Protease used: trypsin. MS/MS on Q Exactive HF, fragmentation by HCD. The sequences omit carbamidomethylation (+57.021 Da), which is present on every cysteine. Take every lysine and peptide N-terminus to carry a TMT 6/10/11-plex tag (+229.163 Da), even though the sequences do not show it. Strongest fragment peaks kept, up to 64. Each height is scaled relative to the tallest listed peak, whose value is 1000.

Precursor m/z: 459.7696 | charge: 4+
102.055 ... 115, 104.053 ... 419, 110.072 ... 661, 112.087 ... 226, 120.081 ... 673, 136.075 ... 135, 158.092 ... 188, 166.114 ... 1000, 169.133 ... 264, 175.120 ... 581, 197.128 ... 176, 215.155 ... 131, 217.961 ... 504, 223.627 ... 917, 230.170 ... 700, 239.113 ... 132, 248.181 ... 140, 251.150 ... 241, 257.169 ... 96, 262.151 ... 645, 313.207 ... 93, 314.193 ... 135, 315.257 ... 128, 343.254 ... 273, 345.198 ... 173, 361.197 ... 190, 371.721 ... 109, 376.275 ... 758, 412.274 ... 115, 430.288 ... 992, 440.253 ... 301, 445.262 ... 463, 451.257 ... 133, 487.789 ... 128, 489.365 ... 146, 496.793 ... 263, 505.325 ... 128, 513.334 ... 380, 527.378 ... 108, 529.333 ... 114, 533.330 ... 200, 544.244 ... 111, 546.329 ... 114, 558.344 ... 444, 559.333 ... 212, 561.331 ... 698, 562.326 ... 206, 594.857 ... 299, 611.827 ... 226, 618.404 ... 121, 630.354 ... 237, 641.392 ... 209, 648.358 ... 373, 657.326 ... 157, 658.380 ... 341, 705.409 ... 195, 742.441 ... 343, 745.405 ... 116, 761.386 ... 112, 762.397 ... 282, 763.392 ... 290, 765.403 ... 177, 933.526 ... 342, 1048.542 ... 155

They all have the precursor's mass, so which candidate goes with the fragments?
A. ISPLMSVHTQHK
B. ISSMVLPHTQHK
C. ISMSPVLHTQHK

ISMSPVLHTQHK, labeled C. The number of matched b and y ions is 9 for A, 11 for B and 15 for C.

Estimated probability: 99%
Labelled peaks: 104.053 = imm. M, 110.072 = imm. H, 230.170 = cleaved tag, 257.169 = y2++, 315.257 = a1, 343.254 = b1, 371.721 = y4++, 376.275 = y1, 412.274 = b2-H2O, 430.288 = b2, 440.253 = y5++, 487.789 = y6-H2O++, 496.793 = y6++, 513.334 = y2, 533.330 = a3, 546.329 = y7++, 561.331 = b3, 594.857 = y8++, 630.354 = b4-H2O, 641.392 = y3, 648.358 = b4, 742.441 = y4, 745.405 = b5